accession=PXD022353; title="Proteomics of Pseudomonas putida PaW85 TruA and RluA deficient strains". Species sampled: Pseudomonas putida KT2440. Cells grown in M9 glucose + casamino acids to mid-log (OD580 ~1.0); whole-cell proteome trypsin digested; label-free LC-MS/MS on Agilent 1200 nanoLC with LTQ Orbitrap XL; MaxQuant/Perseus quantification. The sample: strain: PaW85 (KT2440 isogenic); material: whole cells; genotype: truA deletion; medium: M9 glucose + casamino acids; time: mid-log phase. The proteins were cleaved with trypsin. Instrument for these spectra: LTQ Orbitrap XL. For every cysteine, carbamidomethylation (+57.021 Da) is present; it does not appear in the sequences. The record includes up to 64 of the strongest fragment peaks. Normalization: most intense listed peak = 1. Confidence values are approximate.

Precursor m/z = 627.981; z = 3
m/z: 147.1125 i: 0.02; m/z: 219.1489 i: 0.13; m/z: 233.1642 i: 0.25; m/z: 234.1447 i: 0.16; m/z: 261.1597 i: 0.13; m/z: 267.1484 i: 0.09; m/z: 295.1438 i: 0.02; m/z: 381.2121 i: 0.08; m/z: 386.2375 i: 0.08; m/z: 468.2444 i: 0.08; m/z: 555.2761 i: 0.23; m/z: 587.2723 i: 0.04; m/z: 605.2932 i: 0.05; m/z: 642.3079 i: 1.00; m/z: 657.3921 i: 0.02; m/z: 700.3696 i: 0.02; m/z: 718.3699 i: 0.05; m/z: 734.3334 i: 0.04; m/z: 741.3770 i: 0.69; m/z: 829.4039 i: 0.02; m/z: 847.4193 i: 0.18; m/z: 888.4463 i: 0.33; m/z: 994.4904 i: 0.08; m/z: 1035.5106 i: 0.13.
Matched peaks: 147.1125 -> y(1) +K, 234.1447 -> y(2) +S, 381.2121 -> y(3) +F, 468.2444 -> y(4) +S, 555.2761 -> y(5) +S, 642.3079 -> y(6) +S, 741.3770 -> y(7) +V, 888.4463 -> y(8) +F, 1035.5106 -> y(9) +F, 261.1597 -> b(2) +LF, 605.2932 -> b(6), 718.3699 -> b(7) +L, 847.4193 -> b(8) +E, 994.4904 -> b(9) +F, 700.3696 -> b(7)-H2O, 829.4039 -> b(8)-H2O, 233.1642 -> a(2), 267.1484 -> int. FF-CO, 295.1438 -> int. FF
Best match: LFAESGLEFFVSSSFSK (high)
PTMs: none; Elemental formula: C89H128N18O27; Calculated mass: 1880.9196 Da; Explained intensity: 92%; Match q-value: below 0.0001; Protein: Aminotransferase (tyrB, Q88LG1); Protein positions: 232-248; Taxon: Pseudomonas putida; Precursor neutral mass: 1880.921 Da; Order not fixed by the main ion series: L1-F2, A3-G6